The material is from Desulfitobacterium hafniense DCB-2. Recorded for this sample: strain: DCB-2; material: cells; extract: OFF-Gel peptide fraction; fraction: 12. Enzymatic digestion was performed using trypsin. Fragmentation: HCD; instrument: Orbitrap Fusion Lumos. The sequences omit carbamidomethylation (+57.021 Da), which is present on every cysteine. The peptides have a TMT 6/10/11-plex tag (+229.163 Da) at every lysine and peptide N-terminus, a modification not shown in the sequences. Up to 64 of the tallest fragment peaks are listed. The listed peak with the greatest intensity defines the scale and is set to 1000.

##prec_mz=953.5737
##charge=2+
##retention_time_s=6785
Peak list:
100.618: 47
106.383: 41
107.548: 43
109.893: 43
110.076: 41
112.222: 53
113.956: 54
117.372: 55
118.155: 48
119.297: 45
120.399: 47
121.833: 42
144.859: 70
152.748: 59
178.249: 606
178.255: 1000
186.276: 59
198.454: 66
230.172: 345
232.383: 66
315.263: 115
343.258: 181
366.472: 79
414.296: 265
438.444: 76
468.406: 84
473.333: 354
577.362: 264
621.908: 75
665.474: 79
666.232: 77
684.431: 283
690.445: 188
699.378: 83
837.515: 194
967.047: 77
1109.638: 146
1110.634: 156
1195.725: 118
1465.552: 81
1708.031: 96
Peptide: IAYLFASGGIPNPK
Probability: 99%
Chemical formula: C85[13C]8H146N18[15N]2O22
Calculated monoisotopic mass: 1905.1130 Da
Precursor error: +10.4 ppm
Matched intensity: 42%
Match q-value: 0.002
Protein match: DNA 3'-5' helicase (Dhaf_0641, B8FV60)
Stretches of unproven order: A6-G9, P11-N12, P13-K14
Ion assignments: 230.172 is whole tag, 315.263 is a(1), 343.258 is b(1), 414.296 is b(2), 473.333 is y(2), 577.362 is b(3), 684.431 is y(4), 690.445 is b(4), 837.515 is b(5), 1109.638 is b(9), 1110.634 is b(9) 13C